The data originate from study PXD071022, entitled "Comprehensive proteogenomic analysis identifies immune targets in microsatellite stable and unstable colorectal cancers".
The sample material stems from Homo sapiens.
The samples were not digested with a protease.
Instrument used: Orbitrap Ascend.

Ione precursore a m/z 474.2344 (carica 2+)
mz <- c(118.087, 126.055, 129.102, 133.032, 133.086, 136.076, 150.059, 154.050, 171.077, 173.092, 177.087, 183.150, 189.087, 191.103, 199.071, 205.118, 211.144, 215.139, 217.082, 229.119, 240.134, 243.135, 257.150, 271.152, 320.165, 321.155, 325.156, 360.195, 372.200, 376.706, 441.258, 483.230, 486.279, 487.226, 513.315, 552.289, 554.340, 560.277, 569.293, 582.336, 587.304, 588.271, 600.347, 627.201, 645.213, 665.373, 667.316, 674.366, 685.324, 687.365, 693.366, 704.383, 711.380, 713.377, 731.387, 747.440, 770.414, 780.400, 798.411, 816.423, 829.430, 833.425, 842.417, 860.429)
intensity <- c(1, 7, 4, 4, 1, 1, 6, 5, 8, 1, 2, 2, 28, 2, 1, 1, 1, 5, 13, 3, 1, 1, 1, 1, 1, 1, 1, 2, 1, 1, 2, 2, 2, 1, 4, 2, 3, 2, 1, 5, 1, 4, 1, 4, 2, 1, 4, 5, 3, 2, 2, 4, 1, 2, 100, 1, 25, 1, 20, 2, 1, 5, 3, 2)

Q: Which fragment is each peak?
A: 150.06 (y1); 360.20 (y3); 674.37 (y6); 731.39 (y7); 860.43 (y8); 217.08 (b2); 487.23 (b5); 588.27 (b6); 685.32 (b7); 798.41 (b8); 713.38 (y7-H2O); 842.42 (y8-H2O); 199.07 (b2-H2O); 667.32 (b7-H2O); 780.40 (b8-H2O); 189.09 (a2); 560.28 (a6); 770.41 (a8); 183.15 (int. PL-CO); 211.14 (int. PL); 271.15 (int. GGR); 372.20 (int. GGRT)

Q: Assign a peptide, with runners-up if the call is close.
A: SEGGRTPLM
Confidence: very strong
Also possible: -

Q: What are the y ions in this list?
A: y1, y3, y6, y7 and y8.

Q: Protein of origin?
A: Ankyrin repeat and KH domain-containing protein 1 (ANKHD1, Q8IWZ3), residues 598 to 606; number of other genes with the same peptide: 1.

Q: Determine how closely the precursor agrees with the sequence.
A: The error is 0.0 ppm, given a calculated m/z of 474.2344.

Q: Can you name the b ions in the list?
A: b2, b5, b6, b7 and b8.